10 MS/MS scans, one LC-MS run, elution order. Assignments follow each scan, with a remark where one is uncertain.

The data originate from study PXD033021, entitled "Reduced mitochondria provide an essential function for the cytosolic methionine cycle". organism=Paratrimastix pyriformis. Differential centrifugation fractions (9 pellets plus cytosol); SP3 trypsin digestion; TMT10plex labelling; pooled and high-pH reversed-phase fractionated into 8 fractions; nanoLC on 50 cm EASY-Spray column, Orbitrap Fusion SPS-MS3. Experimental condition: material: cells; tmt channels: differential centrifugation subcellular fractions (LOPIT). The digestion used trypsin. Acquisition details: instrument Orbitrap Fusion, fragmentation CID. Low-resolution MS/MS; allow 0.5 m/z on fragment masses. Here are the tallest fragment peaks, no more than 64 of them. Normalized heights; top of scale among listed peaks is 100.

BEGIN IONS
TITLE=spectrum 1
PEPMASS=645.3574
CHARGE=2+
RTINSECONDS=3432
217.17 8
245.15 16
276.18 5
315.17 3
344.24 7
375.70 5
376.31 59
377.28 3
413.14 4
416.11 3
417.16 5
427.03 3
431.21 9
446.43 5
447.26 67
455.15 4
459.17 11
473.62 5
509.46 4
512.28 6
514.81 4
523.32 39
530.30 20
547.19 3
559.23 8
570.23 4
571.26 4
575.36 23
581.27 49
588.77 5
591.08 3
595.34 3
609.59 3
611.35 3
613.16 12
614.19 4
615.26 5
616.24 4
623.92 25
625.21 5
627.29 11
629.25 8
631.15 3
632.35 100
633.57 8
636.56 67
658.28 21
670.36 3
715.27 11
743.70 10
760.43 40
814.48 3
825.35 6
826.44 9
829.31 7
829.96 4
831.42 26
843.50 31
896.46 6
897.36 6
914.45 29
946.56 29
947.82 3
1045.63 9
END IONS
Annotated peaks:
y1 +K[TMT6plex]	376.31
y2 +A	447.26
y3 +Q	575.36
y4 +G	632.35
y5 +Q	760.43
y6 +A	831.42
y7 +D	946.56
y8 +V	1045.63
y8++	523.32
y9++ +M	588.77
b2 +LM	245.15
b3 +V	344.24
b4 +D	459.17
b5 +A	530.30
b6 +Q	658.28
b7 +G	715.27
b8 +Q	843.50
b9 +A	914.45
y4-NH3	615.26
y6-NH3	814.48
b5-H2O	512.28
b8-H2O	825.35
b8-NH3	826.44
b9-H2O	896.46
b9-NH3	897.36
a2	217.17
a4	431.21
p-H2O++	636.56
y1 M+1	377.28
Interpretation: LMVDAQGQAK[TMT6plex]
Probability correct: 99%

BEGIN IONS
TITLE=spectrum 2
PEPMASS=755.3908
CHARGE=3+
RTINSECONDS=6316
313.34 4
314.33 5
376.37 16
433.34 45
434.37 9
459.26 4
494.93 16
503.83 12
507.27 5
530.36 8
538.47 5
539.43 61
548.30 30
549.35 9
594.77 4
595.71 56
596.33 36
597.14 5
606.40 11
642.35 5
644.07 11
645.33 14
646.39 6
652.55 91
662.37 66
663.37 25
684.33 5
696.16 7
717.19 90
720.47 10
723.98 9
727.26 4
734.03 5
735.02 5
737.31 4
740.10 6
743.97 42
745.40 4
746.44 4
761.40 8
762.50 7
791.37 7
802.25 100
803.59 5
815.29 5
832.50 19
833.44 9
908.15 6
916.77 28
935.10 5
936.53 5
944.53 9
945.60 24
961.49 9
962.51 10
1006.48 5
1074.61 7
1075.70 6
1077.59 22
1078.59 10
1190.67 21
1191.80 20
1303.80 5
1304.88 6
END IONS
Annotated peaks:
y1 +K[TMT6plex]	376.37
y2 +G	433.34
y3 +D	548.30
y4 +N	662.37
y5 +V	761.40
y6 +A	832.50
y7 +E	961.49
y8 +I	1074.61
b5	720.47
b6 +A	791.37
b9 +GSA	1006.48
b9++	503.83
b10 +A	1077.59
b10++	539.43
b11 +I	1190.67
b11++	595.71
b12 +I	1303.80
b12++	652.55
b13++ +E	717.19
b15++ +AV	802.25
b17++ +ND	916.77
y4-NH3	645.33
y7-NH3	944.53
b9-H2O++	494.93
y3-H2O or b10-H2O++	530.36
y2 M+1	434.37
y3 M+1	549.35
y4-NH3 M+1	646.39
y4 M+1	663.37
y6 M+1	833.44
b10 M+1	1078.59
b11 M+1	1191.80
Interpretation: [TMT6plex]-TGGDC[Carbamidomethyl]AGSAAIIEAVNDGK[TMT6plex]
Probability correct: 99%

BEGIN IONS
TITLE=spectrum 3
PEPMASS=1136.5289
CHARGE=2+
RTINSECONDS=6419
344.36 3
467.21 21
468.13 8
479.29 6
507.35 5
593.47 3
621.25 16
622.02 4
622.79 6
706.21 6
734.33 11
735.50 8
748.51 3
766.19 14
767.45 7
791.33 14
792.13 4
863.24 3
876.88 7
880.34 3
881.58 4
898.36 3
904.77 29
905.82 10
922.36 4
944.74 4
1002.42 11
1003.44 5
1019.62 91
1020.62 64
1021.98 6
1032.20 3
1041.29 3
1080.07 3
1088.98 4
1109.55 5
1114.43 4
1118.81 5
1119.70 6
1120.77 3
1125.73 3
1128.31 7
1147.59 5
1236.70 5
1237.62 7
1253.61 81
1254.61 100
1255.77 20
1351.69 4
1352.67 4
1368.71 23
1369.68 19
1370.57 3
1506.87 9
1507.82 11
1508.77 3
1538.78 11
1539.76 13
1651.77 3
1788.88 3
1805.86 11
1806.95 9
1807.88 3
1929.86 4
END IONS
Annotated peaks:
y3 +YER	467.21
y6 +PSD	766.19
y7 +N	880.34
y11	1253.61
y12 +N[Deamidated]	1368.71
y14 +GL	1538.78
y15 +I	1651.77
b1 +[TMT6plex]-N	344.36
b2 +Y	507.35
b3 +N	621.25
b4 +I	734.33
b5 +G	791.33
b6 +L	904.77
b7 +N[Deamidated]	1019.62
b9 +GA	1147.59
b12 +NMN	1506.87
b15 +PSD	1805.86
y6-H2O	748.51
y12-NH3	1351.69
b7-NH3	1002.42
b15-NH3	1788.88
a2	479.29
a3	593.47
a9	1119.70
y3 M+1	468.13
b5 M+1	792.13
b6 M+1	905.82
b7-NH3 M+1	1003.44
b7 M+1	1020.62
y12 M+1	1369.68
b15 M+1	1806.95
Interpretation: [TMT6plex]-NYNIGLN[Deamidated]GANMNPSDYER
Probability correct: 99%

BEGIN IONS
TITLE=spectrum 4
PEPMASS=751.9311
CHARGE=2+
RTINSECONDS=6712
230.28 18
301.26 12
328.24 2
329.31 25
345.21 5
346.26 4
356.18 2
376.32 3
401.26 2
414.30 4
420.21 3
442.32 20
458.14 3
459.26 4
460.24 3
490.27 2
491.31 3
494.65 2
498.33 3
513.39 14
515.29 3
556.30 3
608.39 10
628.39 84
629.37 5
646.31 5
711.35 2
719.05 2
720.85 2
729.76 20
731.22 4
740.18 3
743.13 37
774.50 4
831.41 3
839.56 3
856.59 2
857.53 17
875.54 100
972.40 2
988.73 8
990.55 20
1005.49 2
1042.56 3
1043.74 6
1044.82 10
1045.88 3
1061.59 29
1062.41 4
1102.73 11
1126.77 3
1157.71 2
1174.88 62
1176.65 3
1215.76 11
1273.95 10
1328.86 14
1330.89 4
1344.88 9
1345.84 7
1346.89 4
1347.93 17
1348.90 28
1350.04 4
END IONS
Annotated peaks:
y3 +LLR	401.26
y4 +N	515.29
y5 +M	646.31
y6 +Q	774.50
y7 +T	875.54
y8 +N[Deamidated]	990.55
y9 +A	1061.59
y10 +L	1174.88
b1 +[TMT6plex]-V	329.31
b2 +L	442.32
b3 +A	513.39
b4 +N[Deamidated]	628.39
b6 +TQ	857.53
b7 +M	988.73
b8 +N	1102.73
b9 +L	1215.76
b10 +L	1328.86
y4-NH3	498.33
y9-H2O	1043.74
y10-NH3	1157.71
b6-H2O	839.56
a1	301.26
a2	414.30
p-H2O++	743.13
y9 M+1	1062.41
Interpretation: [TMT6plex]-VLAN[Deamidated]TQMNLLR
Probability correct: 99%

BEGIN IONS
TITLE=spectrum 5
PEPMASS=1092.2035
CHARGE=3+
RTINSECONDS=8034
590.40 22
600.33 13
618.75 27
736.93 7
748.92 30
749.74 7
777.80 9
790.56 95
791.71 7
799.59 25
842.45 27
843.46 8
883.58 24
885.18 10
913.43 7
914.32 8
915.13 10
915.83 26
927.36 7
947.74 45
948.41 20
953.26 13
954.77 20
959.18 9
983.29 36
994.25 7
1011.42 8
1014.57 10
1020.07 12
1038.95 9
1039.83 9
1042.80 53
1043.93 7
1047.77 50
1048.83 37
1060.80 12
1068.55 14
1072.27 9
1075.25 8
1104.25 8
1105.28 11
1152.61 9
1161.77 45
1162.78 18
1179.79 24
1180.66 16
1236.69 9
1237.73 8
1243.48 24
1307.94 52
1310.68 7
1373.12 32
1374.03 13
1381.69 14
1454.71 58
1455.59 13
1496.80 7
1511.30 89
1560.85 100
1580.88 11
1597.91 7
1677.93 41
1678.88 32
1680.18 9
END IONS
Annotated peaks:
y6	790.56
y8 +DY	1068.55
y10 +EI	1310.68
y11 +A	1381.69
y13 +AQ	1580.88
y14 +P	1677.93
y17++ +PYT	1020.07
b7	1042.80
b8 +H	1179.79
b8++	590.40
b9 +G	1236.69
b11 +PY	1496.80
b11++	748.92
b12 +T	1597.91
b12++	799.59
b14++ +PA	883.58
b15++ +Q	947.74
b16++ +A	983.29
b17++ +E	1047.77
b18++ +I	1104.25
b20++ +DY	1243.48
b22++ +QM	1373.12
b19++ or b8-H2O	1161.77
y6 M+1	791.71
b7 M+1	1043.93
b8 M+1	1180.66
b9 M+1	1237.73
y14 M+1	1678.88
Interpretation: [TMT6plex]-LQELEAEHGPYTPAQAEIDYQMYLVH
Probability correct: 99%

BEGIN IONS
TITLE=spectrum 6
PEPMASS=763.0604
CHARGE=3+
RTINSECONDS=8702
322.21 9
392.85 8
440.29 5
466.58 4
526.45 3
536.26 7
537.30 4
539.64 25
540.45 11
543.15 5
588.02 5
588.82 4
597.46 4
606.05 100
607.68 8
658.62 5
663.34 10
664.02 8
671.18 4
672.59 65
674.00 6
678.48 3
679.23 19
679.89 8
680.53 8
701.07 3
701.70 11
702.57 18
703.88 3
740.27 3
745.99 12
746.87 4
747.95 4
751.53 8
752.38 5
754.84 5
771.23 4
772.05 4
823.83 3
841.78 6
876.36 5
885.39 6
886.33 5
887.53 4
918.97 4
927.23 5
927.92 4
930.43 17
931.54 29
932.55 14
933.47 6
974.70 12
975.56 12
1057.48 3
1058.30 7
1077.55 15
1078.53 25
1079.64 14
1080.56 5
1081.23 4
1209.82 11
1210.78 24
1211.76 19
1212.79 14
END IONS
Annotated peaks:
y2 +FR	322.21
y4 +TI	536.26
y7 +DYA	885.39
y10 +PNL	1209.82
y11++ +F	679.23
b7	930.43
b8 +F	1077.55
b9++ +P	588.02
b11++ +NL	701.70
Interpretation: [TMT6plex]-EIADSGQFPNLDYATIFR selected as M+1
Probability correct: 70%
Other candidates: [TMT6plex]-EIADSGQFPN[Deamidated]LDYATIFR 20%
Either deamidation, or the instrument picked a heavier isotope.

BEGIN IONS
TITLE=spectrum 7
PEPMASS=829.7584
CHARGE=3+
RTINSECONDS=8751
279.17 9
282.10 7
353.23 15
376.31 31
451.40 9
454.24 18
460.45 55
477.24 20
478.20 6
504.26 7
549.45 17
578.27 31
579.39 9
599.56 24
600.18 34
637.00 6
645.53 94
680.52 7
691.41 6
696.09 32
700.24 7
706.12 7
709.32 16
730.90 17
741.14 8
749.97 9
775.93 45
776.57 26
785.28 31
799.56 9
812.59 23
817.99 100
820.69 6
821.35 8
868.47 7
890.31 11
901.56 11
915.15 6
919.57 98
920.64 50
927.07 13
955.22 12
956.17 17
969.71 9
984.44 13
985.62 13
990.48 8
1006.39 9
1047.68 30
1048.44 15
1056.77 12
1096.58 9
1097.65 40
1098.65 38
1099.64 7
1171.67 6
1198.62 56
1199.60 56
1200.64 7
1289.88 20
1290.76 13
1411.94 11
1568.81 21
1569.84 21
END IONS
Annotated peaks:
y1 +K[TMT6plex]	376.31
y2 +T	477.24
y3 +T	578.27
y4 +M	709.32
y6 +PL	919.57
y6++	460.45
y7 +A	990.48
y10 +PDS	1289.88
y10++	645.53
y11++ +T	696.09
y13++ +MI	817.99
b6	984.44
b7 +I	1097.65
b7++	549.45
b8 +T	1198.62
b10++ +PD	706.12
b12 +SA	1568.81
b12++	785.28
b14++ +PL	890.31
b16++ +MT	1006.39
b17++ +T	1056.77
y4-H2O	691.41
y6-H2O	901.56
b12-H2O++	775.93
b17-H2O++	1047.68
y2 M+1	478.20
y3 M+1	579.39
y6 M+1	920.64
y10 M+1	1290.76
b12 M+1	1569.84
Interpretation: [TMT6plex]-MTFQ[Deamidated]DMITPDSAPLMTTK[TMT6plex]
Probability correct: 90%

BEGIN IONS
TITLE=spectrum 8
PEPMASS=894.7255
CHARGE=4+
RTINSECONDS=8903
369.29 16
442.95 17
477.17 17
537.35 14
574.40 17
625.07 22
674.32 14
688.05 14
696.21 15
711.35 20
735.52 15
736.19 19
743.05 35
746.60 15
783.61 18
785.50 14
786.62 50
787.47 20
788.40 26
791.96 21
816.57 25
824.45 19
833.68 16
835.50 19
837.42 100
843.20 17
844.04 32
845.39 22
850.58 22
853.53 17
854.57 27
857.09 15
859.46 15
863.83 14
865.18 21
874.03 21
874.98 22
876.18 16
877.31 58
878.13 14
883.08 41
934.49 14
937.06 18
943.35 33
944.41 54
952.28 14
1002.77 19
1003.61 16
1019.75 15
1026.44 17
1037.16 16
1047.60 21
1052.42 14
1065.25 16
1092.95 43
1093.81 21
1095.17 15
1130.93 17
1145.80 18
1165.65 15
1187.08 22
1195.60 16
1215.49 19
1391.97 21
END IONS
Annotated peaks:
y3 +PPR	369.29
y6 +EVN	711.35
y7 +L	824.45
y13++	743.05
y14++ +S	786.62
y15++ +T	837.42
y17++ +TV	937.06
y20++ +PTL	1092.95
y23++ +TGS	1215.49
b4	674.32
b7 +LPY	1047.60
b16++	952.28
b17++ +T	1002.77
b21++	1195.60
b16-H2O++	943.35
b18-H2O++	1037.16
Interpretation: [TMT6plex]-VETDLPYVTGSPTLTVTSPTTPYTLEVNPPR selected as M+1
Probability correct: 90%

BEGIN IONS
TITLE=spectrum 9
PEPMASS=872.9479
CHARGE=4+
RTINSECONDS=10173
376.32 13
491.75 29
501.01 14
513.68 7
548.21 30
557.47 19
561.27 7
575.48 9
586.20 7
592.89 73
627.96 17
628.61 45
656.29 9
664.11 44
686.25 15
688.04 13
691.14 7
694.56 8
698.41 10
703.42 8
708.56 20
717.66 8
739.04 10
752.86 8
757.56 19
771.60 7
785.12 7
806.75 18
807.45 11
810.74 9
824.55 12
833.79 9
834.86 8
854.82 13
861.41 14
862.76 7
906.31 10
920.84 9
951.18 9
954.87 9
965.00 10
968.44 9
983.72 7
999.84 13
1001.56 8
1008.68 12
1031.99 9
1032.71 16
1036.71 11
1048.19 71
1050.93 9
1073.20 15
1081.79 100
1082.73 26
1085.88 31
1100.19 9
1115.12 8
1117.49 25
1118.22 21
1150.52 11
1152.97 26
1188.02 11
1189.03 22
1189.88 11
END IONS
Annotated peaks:
y17++	1117.49
y18++ +A	1152.97
y19++ +A	1188.02
b5	686.25
b10++	592.89
b11++ +A	628.61
b18++	999.84
y9++ or b12++	664.11
y16++ or b19++	1081.79
Interpretation: [TMT6plex]-AAQDAVQSLAAAPTDDDEYK[TMT6plex]FFSQLLSQ selected as M+1
Probability correct: 90%

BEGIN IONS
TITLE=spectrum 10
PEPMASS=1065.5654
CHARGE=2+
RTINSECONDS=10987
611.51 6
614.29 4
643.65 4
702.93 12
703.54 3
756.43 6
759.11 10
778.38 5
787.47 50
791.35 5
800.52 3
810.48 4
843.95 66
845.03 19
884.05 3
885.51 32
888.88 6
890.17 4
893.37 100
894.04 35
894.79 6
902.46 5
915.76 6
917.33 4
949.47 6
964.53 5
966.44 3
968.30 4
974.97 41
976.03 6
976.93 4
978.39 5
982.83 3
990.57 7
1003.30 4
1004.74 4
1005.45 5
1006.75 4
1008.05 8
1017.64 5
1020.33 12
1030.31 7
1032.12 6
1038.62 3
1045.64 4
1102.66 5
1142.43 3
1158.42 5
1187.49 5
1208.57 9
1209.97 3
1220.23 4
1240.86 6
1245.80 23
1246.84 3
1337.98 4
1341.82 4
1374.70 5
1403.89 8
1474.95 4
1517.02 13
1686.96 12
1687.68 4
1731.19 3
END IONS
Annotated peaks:
y5	614.29
y10	1245.80
y11 +E	1374.70
b5	643.65
b6 +L	756.43
b7 +E	885.51
b8 +P	982.83
b10 +EE	1240.86
b11 +Y	1403.89
b12 +L	1517.02
b14 +GL	1686.96
y10 M+1	1246.84
Interpretation: [TMT6plex]-TALGALEPEEYLGLVYY
Probability correct: 90%